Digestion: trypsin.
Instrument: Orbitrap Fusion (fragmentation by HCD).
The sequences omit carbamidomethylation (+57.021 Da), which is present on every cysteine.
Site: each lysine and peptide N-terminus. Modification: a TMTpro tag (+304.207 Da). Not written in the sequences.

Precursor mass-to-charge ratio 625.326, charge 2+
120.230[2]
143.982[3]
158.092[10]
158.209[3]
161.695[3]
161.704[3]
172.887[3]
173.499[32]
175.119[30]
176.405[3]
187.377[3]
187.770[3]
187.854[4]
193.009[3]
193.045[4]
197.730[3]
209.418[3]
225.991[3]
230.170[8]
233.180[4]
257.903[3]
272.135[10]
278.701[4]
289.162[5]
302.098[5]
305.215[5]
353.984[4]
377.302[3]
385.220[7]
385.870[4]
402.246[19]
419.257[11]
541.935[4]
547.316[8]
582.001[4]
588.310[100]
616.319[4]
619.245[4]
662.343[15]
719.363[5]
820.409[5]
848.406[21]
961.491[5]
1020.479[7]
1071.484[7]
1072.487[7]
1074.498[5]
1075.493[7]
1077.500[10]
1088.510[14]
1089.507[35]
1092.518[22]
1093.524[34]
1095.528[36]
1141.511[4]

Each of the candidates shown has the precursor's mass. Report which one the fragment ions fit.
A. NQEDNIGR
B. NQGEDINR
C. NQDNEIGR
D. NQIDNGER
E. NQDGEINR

E
b and y ions matched: 3 for A, 7 for B, 5 for C, 3 for D and 10 for E.

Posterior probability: 99%
Annotated peaks: 175.119 y1 | 289.162 y2 | 402.246 y3 | 588.310 y5 | 419.257 b1 | 547.316 b2 | 662.343 b3 | 719.363 b4 | 848.406 b5 | 961.491 b6 | 158.092 y1-NH3 | 272.135 y2-NH3 | 385.220 y3-NH3 | 820.409 a5 | 616.319 precursor-H2O 2+ | 302.098 int(DGE) | 305.215 cleaved tag